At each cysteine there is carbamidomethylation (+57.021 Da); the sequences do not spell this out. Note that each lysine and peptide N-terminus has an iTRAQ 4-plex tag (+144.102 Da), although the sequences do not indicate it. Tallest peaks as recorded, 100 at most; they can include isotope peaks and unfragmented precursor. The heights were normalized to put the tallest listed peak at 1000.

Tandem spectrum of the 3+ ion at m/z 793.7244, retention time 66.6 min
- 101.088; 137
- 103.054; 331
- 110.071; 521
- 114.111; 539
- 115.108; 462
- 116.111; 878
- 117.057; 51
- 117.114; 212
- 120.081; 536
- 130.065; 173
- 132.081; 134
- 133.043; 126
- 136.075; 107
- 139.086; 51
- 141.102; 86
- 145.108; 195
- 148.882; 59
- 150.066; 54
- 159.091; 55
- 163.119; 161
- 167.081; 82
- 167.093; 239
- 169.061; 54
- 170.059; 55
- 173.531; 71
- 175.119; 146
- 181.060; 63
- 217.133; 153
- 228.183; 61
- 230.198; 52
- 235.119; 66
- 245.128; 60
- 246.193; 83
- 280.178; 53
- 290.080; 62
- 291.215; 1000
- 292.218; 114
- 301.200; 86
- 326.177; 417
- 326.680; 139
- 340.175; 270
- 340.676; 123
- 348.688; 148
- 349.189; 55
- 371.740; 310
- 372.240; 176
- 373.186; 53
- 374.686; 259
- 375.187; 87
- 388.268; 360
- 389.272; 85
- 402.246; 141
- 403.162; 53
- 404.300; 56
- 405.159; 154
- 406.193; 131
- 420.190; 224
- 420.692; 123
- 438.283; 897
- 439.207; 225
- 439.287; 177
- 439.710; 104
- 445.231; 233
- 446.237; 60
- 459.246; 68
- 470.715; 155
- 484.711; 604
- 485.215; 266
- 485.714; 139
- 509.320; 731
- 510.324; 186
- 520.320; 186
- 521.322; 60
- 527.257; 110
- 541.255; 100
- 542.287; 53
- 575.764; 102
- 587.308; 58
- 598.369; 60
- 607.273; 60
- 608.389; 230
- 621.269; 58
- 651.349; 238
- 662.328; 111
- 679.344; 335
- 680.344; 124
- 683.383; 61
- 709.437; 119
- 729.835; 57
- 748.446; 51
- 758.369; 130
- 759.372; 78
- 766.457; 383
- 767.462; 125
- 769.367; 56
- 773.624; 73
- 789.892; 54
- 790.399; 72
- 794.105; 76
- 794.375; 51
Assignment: GWGPHCEICPFQGTVAFK (99%)
Modified residues: only the fixed ones
Calculated monoisotopic mass: 2378.1544 Da
Cleavages seen: 13 of 17
Taxon: Homo sapiens
Precursor neutral mass: 2378.151 Da
Order not fixed by the main ion series: G1-G3, P10-Q12
Marked peaks: 110.071 -> H immonium; 114.111 -> tag reporter; 115.108 -> tag reporter; 116.111 -> tag reporter; 117.114 -> tag reporter; 120.081 -> F immonium; 133.043 -> C(cam) immonium; 145.108 -> tag ion; 159.091 -> W immonium; 217.133 -> int. PF-CO; 235.119 -> int. PH; 245.128 -> int. PF; 290.080 -> int. CE; 291.215 -> y1; 292.218 -> y1+i; 340.175 -> b5^2; 340.676 -> b5^2+i; 373.186 -> int. PFQ; 403.162 -> int. CEI; 405.159 -> int. CPF; 420.190 -> b6^2; 420.692 -> b6^2+i; 438.283 -> y2; 439.287 -> y2+i; 445.231 -> b3; 446.237 -> b3+i; 484.711 -> b7^2; 485.215 -> b7^2+i; 485.714 -> b7^2+2i; 509.320 -> y3; 510.324 -> y3+i; 541.255 -> b8^2; 542.287 -> b4; 608.389 -> y4; 621.269 -> b9^2; 651.349 -> a5; 679.344 -> b5; 680.344 -> b5+i; 709.437 -> y5; 748.446 -> y6-H2O; 766.457 -> y6; 767.462 -> y6+i

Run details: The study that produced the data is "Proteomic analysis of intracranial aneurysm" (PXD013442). Species: Homo sapiens. Experimental condition: material: brain vessel tissue; groups in itraq mix: control and three intracranial aneurysm subgroups (pooled). The enzyme used for digestion was trypsin. Tandem mass spectra were obtained on LTQ Orbitrap by means of HCD fragmentation.